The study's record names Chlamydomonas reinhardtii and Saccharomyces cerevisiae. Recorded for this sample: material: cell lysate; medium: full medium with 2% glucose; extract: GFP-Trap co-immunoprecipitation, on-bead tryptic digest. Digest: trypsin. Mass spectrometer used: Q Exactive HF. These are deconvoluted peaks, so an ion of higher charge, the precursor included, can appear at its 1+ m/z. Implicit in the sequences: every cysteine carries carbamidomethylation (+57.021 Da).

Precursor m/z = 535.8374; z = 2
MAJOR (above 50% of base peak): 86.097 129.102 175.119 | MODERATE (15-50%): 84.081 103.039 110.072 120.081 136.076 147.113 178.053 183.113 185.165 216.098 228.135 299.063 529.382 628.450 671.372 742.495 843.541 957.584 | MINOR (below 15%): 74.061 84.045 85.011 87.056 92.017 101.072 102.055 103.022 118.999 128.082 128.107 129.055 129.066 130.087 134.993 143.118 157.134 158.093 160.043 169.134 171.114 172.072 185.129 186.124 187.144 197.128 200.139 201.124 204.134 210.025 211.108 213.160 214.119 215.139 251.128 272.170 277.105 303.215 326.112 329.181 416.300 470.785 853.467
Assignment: LNTNVILKR
Certainty: 99%
Other possibilities: none
Modified residues: none
Elemental formula: C47H87N15O13
Theoretical neutral mass: 1069.6608 Da
Mass error: -0.5 ppm
Share of listed intensity explained: 44%
Cleavages seen: 8 of 8
From protein: Threonine dehydratase, mitochondrial (ILV1, P00927)
Position in protein: 91-99
Protein's organism: Saccharomyces cerevisiae
Precursor neutral mass: 1069.660 Da
Residues whose order the peaks leave open: none
Peak identities:
74.061,imm(T)
84.081,imm(K-NH3)
86.097,imm(L/I)
87.056,imm(N)
158.093,y1-NH3
175.119,y1
200.139,a2
211.108,b2-NH3
228.135,b2
303.215,y2
329.181,b3
416.300,y3
470.785,y8-NH3^2
529.382,y4
628.450,y5
742.495,y6
843.541,y7
957.584,y8